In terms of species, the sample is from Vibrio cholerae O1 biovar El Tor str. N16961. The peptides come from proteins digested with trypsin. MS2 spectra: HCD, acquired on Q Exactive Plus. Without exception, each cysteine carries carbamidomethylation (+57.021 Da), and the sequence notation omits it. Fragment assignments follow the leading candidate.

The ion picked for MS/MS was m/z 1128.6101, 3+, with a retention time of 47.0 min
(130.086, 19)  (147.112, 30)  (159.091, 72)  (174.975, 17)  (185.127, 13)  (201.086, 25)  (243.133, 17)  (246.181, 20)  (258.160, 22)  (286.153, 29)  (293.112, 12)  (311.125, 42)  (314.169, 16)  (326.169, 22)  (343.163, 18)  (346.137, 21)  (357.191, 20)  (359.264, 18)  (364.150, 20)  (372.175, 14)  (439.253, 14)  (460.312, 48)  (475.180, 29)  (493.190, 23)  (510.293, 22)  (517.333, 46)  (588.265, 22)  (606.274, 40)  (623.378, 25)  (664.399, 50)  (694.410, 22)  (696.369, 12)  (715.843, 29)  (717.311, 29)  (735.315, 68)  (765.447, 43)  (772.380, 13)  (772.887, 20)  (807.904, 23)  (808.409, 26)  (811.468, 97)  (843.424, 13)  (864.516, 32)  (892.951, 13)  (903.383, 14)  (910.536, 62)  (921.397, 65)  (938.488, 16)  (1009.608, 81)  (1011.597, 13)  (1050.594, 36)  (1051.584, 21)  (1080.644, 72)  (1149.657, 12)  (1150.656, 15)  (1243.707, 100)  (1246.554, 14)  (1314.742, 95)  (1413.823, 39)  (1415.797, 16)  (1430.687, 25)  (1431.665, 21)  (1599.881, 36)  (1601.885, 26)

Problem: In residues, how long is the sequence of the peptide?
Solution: Residues: 30.

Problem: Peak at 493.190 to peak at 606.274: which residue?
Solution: Here the gap is 113.084, a match for leucine or isoleucine (L/I) with its residue mass of 113.084.

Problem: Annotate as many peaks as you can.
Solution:
- y1, 147.112
- y2, 246.181
- y3, 359.264
- y4, 460.312
- y5, 517.333
- y6, 664.399
- y7, 811.468
- y8, 910.536
- y9, 1009.608
- y10, 1080.644
- y11, 1243.707
- y12, 1314.742
- y13, 1413.823
- y14, 1599.881
- b2, 293.112
- b3, 364.150
- b4, 493.190
- b5, 606.274
- b6, 735.315
- b7, 921.397
- b10, 1246.554
- b12, 1430.687
- y1-NH3, 130.086
- b3-H2O, 346.137
- b4-H2O, 475.180
- b5-H2O, 588.265
- b6-H2O, 717.311
- b7-H2O, 903.383
- int(IA), 185.127
- int(AE), 201.086
- int(EL), 243.133
- int(VW-CO), 258.160
- int(VW), 286.153
- int(AEL), 314.169
- int(PID), 326.169
- int(AVW), 357.191
- int(ELE), 372.175
- int(PIDI), 439.253
- int(PIDIA), 510.293
- int(PIDIAI), 623.378
- immonium W, 159.091

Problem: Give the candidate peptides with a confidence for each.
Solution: EYAELEWPIDIAIAAVWVAYAVVFFGTLVK, 90%

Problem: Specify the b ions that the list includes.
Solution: b2, b3, b4, b5, b6, b7, b10 and b12.

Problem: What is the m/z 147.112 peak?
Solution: m/z 147.112 is labelled y1, which refers to the last residue (K), charge 1+.

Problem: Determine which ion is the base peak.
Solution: m/z 1243.707: y11, the last 11 residues (YAVVFFGTLVK), charge 1+.